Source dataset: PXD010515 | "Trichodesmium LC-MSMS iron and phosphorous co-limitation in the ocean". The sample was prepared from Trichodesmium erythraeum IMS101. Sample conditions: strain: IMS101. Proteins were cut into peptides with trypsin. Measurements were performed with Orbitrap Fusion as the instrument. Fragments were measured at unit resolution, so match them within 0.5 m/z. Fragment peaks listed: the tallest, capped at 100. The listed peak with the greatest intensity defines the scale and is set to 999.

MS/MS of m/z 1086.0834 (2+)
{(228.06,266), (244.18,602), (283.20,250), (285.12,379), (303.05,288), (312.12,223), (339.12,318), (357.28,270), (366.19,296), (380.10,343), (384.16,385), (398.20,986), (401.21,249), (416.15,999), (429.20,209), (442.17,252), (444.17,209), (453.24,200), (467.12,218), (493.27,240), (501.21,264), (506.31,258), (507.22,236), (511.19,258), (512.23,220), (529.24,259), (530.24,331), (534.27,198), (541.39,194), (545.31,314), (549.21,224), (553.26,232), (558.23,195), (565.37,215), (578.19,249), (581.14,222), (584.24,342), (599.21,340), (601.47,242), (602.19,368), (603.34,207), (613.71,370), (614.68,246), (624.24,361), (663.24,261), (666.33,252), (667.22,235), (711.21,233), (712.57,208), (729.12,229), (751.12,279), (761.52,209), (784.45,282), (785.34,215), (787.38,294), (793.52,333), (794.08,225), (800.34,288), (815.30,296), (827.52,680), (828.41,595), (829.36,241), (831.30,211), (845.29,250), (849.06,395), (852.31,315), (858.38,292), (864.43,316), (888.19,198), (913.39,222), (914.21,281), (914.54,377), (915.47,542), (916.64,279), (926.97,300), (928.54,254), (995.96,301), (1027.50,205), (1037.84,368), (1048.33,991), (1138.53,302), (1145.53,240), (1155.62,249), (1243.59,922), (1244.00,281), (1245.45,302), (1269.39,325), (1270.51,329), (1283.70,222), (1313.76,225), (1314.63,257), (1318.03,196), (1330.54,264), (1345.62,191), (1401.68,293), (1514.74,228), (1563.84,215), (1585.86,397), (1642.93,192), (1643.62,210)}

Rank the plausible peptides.
SSAGLIISEASQISPQGTSLPK
Match confidence: near certain, 99%

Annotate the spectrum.
416.15 -> b5 | 398.20 -> b5-H2O | 827.52 -> y8 | 244.18 -> y2 | 285.12 -> b4-H2O | 914.54 -> y9 | 545.31 -> y5 | 858.38 -> b9 | 303.05 -> b4 | 357.28 -> y3 | 228.06 -> b3-H2O | 529.24 -> b6 | 1155.62 -> y11 | 1313.76 -> y13 | 444.17 -> y4 | 1027.50 -> y10 | 1642.93 -> y16

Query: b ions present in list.
b4, b5, b6 and b9.

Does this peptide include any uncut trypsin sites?
No site was missed.